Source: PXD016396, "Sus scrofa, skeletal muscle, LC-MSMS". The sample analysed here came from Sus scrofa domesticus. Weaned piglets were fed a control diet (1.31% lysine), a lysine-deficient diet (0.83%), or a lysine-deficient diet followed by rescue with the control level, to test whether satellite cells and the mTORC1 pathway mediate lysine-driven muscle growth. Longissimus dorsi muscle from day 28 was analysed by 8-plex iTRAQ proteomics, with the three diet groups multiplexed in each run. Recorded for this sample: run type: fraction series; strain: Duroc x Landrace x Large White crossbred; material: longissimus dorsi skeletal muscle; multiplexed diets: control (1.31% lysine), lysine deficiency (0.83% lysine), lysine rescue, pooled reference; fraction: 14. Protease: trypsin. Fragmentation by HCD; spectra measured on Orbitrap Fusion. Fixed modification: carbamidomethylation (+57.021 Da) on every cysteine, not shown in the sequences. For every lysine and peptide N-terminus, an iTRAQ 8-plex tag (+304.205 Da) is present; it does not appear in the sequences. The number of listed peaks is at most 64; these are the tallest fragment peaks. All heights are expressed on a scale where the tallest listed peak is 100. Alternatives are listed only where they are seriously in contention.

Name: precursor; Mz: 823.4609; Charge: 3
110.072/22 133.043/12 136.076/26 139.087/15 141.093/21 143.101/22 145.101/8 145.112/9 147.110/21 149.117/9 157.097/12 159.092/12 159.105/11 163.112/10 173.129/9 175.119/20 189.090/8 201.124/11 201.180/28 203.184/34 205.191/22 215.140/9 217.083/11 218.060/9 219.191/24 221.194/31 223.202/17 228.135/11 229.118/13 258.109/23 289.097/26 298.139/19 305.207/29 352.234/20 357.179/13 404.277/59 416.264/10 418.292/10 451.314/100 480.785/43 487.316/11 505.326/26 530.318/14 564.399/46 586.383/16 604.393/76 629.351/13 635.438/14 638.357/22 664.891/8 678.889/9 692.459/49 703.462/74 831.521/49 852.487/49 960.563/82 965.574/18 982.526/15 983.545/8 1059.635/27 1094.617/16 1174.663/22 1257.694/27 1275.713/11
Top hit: VTVVQEVDTVEICGALK
Est. probability: 0.99
Chemical formula: C94[13C]14H186N26[15N]2O34S
Bond coverage: 16 of 16
Residues the ladder does not order: none
Peaks accounted for: 133.043 -> imm. C(cam), 173.129 -> int TV-CO, 201.124 -> int TV, 217.083 -> int DT, 218.060 -> int CG, 228.135 -> int VQ, 229.118 -> int EV, 258.109 -> int QE, 289.097 -> int CGA, 404.277 -> b1, 451.314 -> y1, 487.316 -> b2-H2O, 505.326 -> b2, 564.399 -> y2, 586.383 -> b3-H2O, 604.393 -> b3, 635.438 -> y3, 692.459 -> y4, 703.462 -> b4, 831.521 -> b5, 852.487 -> y5, 960.563 -> b6, 965.574 -> y6, 982.526 -> y15²⁺, 1059.635 -> b7, 1094.617 -> y7, 1174.663 -> b8, 1257.694 -> b9-H2O, 1275.713 -> b9